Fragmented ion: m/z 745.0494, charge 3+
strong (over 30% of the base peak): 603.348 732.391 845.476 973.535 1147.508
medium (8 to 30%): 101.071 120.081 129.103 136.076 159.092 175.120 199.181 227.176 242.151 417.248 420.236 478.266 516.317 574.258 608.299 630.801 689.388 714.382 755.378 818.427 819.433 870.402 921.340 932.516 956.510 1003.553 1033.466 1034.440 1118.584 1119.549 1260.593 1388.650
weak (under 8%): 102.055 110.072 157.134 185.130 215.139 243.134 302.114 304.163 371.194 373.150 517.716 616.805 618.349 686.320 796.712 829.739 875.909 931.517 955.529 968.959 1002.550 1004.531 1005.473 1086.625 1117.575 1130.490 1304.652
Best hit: IIEDHFDYNLQLESVLER, probability 0.99
Monoisotopic mass: 2232.1063 Da | Bonds covered: 13 of 17 | Source protein: UTP--glucose-1-phosphate uridylyltransferase (galU, Q72CK0) | Taxon: Nitratidesulfovibrio vulgaris
Annotated peaks: imm. Q at 101.071, imm. E at 102.055, imm. H at 110.072, imm. F at 120.081, imm. Y at 136.076, y1 at 175.120, a2 at 199.181, internal-IE-CO at 215.139, b2 at 227.176, internal-LQ at 242.151, internal-IE at 243.134, y2 at 304.163, internal-QLE at 371.194, y3 at 417.248, y8-H2O²⁺ at 478.266, y4 at 516.317, b9²⁺ at 574.258, y5 at 603.348, b10²⁺ at 630.801, b11-NH3²⁺ at 686.320, y6-H2O at 714.382, y6 at 732.391, b6 at 755.378, y7 at 845.476, b7 at 870.402, y8-H2O at 955.529, y8-NH3 at 956.510, y8 at 973.535, a8 at 1005.473, b8 at 1033.466, y9 at 1086.625, b9-NH3 at 1130.490, b9 at 1147.508, b10 at 1260.593, b11 at 1388.650

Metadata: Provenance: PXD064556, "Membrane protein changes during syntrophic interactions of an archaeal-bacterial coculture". The study covers Nitratidesulfovibrio vulgaris str. Hildenborough and Methanococcus maripaludis S2. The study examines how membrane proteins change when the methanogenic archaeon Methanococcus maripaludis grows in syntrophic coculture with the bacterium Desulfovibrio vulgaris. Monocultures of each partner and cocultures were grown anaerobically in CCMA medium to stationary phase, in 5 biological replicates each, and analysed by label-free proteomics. Recorded for this sample: material: whole cells; medium: CCMA medium, anaerobic, 37 °C; time: stationary phase. The proteins underwent trypsin digestion. Instrument and fragmentation method: Orbitrap Exploris 480, HCD.